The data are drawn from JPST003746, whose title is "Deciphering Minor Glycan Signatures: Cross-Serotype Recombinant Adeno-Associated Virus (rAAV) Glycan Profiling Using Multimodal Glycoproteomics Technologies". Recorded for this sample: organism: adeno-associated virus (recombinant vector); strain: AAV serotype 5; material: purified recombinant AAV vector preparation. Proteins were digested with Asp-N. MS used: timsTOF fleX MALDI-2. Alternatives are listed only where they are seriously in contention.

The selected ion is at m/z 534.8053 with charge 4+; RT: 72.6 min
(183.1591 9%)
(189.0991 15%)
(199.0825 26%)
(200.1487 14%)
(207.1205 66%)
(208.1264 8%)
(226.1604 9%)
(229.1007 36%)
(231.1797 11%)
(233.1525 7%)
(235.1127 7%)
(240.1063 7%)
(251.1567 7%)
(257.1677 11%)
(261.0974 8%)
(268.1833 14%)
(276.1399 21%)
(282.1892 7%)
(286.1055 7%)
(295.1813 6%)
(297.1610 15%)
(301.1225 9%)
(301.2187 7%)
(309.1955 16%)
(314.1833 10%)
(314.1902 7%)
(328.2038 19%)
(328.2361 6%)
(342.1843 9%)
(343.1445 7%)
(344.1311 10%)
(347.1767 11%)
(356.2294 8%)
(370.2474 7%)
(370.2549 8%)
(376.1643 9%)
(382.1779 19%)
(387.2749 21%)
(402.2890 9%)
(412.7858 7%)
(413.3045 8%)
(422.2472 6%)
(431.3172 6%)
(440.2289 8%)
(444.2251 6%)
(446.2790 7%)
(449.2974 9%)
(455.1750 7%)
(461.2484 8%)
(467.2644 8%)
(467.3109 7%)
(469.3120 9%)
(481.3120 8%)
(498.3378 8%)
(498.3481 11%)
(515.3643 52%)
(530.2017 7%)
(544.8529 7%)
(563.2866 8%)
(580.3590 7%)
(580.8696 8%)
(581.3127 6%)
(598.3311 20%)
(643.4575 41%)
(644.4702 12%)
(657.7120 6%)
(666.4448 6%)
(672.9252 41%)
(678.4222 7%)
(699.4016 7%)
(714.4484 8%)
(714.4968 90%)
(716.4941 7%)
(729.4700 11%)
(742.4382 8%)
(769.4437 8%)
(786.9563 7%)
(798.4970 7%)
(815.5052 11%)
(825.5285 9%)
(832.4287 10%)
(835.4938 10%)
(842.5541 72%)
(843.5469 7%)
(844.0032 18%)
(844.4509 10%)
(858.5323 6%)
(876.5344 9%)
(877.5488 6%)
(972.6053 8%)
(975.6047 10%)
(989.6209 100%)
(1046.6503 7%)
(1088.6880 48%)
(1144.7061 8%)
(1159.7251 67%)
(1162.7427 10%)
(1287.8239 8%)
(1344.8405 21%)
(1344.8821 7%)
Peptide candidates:
1) DTSFGGNLGKAVFQAKKRVL, 0.99
Mods: none | Elemental formula: C96H158N28O27 | Calculated monoisotopic mass: 2135.1851 Da | Precursor mass error: +3.3 ppm | Bonds covered: 11 of 19 | Measured neutral mass: 2135.192 Da | Order not shown by the fragments: D1-N7, R18-L20
Assigned peaks: 989.62 y(8) | 714.50 y(6) | 842.55 y(7) | 1159.73 y(10) | 515.36 y(4) | 1088.69 y(9) | 672.93 y(12)^2+ | 643.46 y(5) | 1344.84 y(12) | 387.27 y(3) | 729.47 y(13)^2+ | 825.53 y(7)-NH3 | 356.23 int GKAV | 498.34 y(4)-NH3 | 1287.82 y(11) | 972.61 y(8)-NH3 | 370.25 y(3)-NH3 | 544.85 y(9)^2+ | 286.11 b(3)-H2O